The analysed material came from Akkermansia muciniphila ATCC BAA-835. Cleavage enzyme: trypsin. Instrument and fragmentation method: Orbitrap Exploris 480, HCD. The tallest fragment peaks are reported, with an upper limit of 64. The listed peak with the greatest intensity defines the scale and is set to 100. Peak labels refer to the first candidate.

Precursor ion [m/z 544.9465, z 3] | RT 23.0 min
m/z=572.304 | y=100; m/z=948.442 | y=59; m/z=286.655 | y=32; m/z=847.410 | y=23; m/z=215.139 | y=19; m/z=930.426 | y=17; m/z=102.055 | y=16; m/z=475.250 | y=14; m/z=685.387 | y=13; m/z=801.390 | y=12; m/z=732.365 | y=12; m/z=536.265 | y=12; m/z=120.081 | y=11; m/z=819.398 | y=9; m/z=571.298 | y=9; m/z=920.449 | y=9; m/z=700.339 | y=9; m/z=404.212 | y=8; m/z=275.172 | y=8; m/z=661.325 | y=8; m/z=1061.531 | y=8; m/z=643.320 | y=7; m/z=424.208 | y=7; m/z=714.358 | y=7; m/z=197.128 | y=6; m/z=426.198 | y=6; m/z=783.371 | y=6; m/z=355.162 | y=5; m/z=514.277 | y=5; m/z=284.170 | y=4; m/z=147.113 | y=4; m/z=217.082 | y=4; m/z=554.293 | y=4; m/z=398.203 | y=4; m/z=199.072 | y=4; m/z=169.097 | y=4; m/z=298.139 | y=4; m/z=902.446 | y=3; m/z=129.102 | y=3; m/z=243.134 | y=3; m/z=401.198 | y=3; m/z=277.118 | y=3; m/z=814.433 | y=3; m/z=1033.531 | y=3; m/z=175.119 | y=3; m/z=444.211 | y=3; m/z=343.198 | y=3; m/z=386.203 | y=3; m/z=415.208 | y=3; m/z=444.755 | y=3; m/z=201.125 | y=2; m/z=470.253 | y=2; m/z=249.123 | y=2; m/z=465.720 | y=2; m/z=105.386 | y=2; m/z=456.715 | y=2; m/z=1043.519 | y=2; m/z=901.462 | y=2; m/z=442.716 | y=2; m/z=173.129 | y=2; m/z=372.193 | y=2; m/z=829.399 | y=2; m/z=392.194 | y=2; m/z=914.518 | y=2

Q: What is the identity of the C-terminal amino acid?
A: Lysine, i.e. K.

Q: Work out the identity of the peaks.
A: y1 147.113 | y3 275.172 | y4 404.212 | y5 475.250 | y6 572.304 | y6^2+ 286.655 | y7 685.387 | y7^2+ 343.198 | y8 814.433 | y9 901.462 | b2 277.118 | b5 661.325 | b6 732.365 | b7 819.398 | b8 948.442 | b9 1061.531 | y1-H2O 129.102 | y2-NH3 201.125 | y4-H2O 386.203 | y6-H2O 554.293 | b3-H2O 415.208 | b4-H2O 514.277 | b5-H2O 643.320 | b6-H2O 714.358 | b7-H2O 801.390 | b7-H2O^2+ 401.198 | b8-H2O 930.426 | b8-H2O^2+ 465.720 | b9-H2O 1043.519 | a1 102.055 | a2 249.123 | a8 920.449 | a9 1033.531 | internal PA 169.097 | internal SE-H2O 199.072 | internal SE 217.082 | internal PAE 298.139 | internal PAEG 355.162 | internal PAEGA 426.198 | immonium F 120.081

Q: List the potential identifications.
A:
  EFRVEASELPAEGAK - very strong, 99%
Probably co-isolated: EIFETWHK, 2+, precursor 545.27. Ions: b2 243.134 | y2 284.170 | y3 470.253 | y4 571.298 | y5 700.339 | y6 847.410